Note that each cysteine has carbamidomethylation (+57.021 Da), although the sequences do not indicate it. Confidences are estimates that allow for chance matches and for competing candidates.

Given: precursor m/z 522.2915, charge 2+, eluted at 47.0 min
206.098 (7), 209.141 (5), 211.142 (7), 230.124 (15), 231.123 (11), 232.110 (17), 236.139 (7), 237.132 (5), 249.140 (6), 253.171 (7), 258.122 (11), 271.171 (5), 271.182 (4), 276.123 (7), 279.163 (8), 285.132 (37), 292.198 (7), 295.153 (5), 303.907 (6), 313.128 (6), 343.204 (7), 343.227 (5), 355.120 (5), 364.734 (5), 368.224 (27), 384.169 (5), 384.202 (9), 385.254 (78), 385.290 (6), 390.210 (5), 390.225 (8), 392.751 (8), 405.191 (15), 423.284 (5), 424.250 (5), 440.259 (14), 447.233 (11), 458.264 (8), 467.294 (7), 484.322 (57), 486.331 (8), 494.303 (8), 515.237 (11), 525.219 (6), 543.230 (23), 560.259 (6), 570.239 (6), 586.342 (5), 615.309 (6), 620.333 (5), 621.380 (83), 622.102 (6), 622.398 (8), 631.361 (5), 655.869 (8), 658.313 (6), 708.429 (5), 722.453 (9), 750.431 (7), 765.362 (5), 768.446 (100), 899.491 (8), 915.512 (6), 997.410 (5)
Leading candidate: QFFHVPLR
Estimated probability: 99%
Matched intensity: 59% | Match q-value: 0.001 | Neutral mass: 1042.568 Da
Peak labels:
206.098 7 unassigned
209.141 5 unassigned
211.142 7 internal PL
230.124 15 unassigned
231.123 11 unassigned
232.110 17 unassigned
236.139 7 unassigned
237.132 5 internal HV
249.140 6 unassigned
253.171 7 unassigned
258.122 11 b2-H2O
271.171 5 unassigned
271.182 4 unassigned
276.123 7 unassigned
279.163 8 unassigned
285.132 37 internal FH
292.198 7 unassigned
295.153 5 unassigned
303.907 6 unassigned
313.128 6 unassigned
343.204 7 unassigned
343.227 5 unassigned
355.120 5 unassigned
364.734 5 unassigned
368.224 27 y3-NH3
384.169 5 unassigned
384.202 9 internal FHV
385.254 78 y3
385.290 6 unassigned
390.210 5 unassigned
390.225 8 unassigned
392.751 8 unassigned
405.191 15 b3-H2O
423.284 5 unassigned
424.250 5 unassigned
440.259 14 unassigned
447.233 11 unassigned
458.264 8 y7++
467.294 7 y4-NH3
484.322 57 y4
486.331 8 unassigned
494.303 8 unassigned
515.237 11 unassigned
525.219 6 unassigned
543.230 23 b4-NH3
560.259 6 b4
570.239 6 unassigned
586.342 5 unassigned
615.309 6 unassigned
620.333 5 unassigned
621.380 83 y5
622.102 6 unassigned
622.398 8 unassigned
631.361 5 unassigned
655.869 8 unassigned
658.313 6 unassigned
708.429 5 unassigned
722.453 9 unassigned
750.431 7 unassigned
765.362 5 unassigned
768.446 100 y6
899.491 8 unassigned
915.512 6 y7
997.410 5 unassigned

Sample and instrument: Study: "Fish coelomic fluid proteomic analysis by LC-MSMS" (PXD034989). Digestion protease: trypsin. Instrument: timsTOF Pro.